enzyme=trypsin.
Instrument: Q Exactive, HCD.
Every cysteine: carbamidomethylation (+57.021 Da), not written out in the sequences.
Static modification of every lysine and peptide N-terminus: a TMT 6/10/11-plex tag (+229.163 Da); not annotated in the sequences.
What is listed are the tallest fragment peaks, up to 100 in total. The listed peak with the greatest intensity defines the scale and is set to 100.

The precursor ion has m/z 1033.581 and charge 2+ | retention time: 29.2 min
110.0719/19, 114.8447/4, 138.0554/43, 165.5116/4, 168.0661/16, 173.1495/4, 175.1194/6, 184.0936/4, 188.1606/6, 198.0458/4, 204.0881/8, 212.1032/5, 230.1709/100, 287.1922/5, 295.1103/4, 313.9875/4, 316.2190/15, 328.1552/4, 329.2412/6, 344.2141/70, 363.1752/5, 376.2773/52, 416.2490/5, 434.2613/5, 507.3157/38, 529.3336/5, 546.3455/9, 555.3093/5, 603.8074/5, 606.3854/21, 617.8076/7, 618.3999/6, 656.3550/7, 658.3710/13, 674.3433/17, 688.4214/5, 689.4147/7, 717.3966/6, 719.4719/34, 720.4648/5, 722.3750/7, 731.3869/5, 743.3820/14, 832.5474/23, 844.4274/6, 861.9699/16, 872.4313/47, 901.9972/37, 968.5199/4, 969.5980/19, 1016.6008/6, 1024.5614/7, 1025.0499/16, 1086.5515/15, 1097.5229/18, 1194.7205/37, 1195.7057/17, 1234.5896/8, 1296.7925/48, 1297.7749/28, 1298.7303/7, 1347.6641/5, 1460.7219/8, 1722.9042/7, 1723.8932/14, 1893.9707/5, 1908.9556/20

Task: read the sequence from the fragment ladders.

For precursor m/z 1033.581 and charge 2+: neutral mass 2065.147 Da.

y ions, from the C-terminus, starting at water plus a proton (19.018):
y1 376.2773: +357.2595 = K(+229.16)
y2 507.3157: +131.0384 = M
y3 606.3854: +99.0697 = V
y4 719.4719: +113.0865 = L/I
y5 832.5474: +113.0755 = L/I
y6 969.5980: +137.0506 = H
y8 1194.7205: +225.1225 = a mass that would fit P + Q
What remains between the final y ion and the whole peptide (MH+)? 871.43 = a stretch that the mass alone does not identify

Take a proton (1.007) as the start and read the b series from the N-terminus:
b1 344.2141: +343.2068 = N with the terminal +229.16
b3 555.3093: +211.0952 = a mass that would fit N + P
b4 656.3550: +101.0457 = T
b5 743.3820: +87.0270 = S
b6 872.4313: +129.0493 = E
b8 1097.5229: +225.0916 = a mass that would fit P + Q
b9 1234.5896: +137.0667 = H
b10 1347.6641: +113.0745 = L/I

That gives N(211.0952 Da)TSE(225.0916 Da)HLLVMK; these steps do not settle the rest. Read L as L or I.

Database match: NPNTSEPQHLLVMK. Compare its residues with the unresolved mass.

Gap 211.0952 -> PN (211.096)
Gap 225.0916 -> PQ (225.111)
Peptide mass: 2065.140 Da (calculated).

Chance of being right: 0.99
Peak identities: 110.07 is immonium H | 212.10 is internal PN | 230.17 is intact tag | 316.22 is a1 | 344.21 is b1 | 363.18 is internal PQH | 376.28 is y1 | 507.32 is y2 | 555.31 is b3 | 606.39 is y3 | 617.81 is b9^2+ | 656.36 is b4 | 674.34 is b10^2+ | 719.47 is y4 | 722.38 is b11-NH3^2+ | 743.38 is b5 | 832.55 is y5 | 861.97 is y13^2+ | 872.43 is b6 | 969.60 is y6 | 1024.56 is parent-H2O^2+ | 1025.05 is parent-NH3^2+ | 1097.52 is b8 | 1194.72 is y8 | 1234.59 is b9 | 1347.66 is b10